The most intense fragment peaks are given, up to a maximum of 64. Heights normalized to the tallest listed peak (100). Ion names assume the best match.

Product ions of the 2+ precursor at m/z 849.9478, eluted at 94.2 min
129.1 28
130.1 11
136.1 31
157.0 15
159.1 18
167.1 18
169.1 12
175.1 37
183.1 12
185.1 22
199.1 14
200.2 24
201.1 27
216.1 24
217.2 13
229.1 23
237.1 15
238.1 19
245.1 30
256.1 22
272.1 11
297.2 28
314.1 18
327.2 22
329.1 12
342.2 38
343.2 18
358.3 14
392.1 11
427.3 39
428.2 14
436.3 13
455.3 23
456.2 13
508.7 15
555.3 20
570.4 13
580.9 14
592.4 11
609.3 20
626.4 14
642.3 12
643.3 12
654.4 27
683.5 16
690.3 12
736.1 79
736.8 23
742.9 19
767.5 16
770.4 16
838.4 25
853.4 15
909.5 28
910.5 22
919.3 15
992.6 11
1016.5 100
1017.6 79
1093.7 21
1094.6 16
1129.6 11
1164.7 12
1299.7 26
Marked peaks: y1+ +R (175.1) | y9+ (919.3) | y10+ +P (1016.5) | y10++ (508.7) | y11+ +I (1129.6) | y14++ +PPF (736.1) | b2+ +LD (229.1) | b5+ +PPF (570.4) | b6+ +I (683.5) | y1-H2O+ (157.0) | y2-H2O+ (256.1) | y3-NH3+ (358.3) | a2+ (201.1) | y10+ M+1 (1017.6)
Peptide matches:
1. LDPPFIPGMEVAGTVR (90%)
Modifications: none
Elemental formula: C77H123N19O22S
Theoretical neutral mass: 1697.8811 Da
Backbone bonds with an ion: 5 of 15
Protein match: Oxidoreductase, zinc-binding dehydrogenase family protein (MSMEG_0097, A0QNM5)
Residues: 54-69
Measured neutral mass: 1697.881 Da
Order not shown by the fragments: L1-D2, P3-F5, G8-V15

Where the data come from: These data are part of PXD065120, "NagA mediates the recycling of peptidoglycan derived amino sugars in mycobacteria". This sample is of Mycolicibacterium smegmatis origin. Recorded for this sample: material: whole cells; medium: Middlebrook 7H9; time: mid-exponential phase (OD600 0.8); genotype: wild type. Cleavage enzyme: trypsin. The instrument was Orbitrap Fusion. The fragment scans are low resolution (about ±0.5 m/z).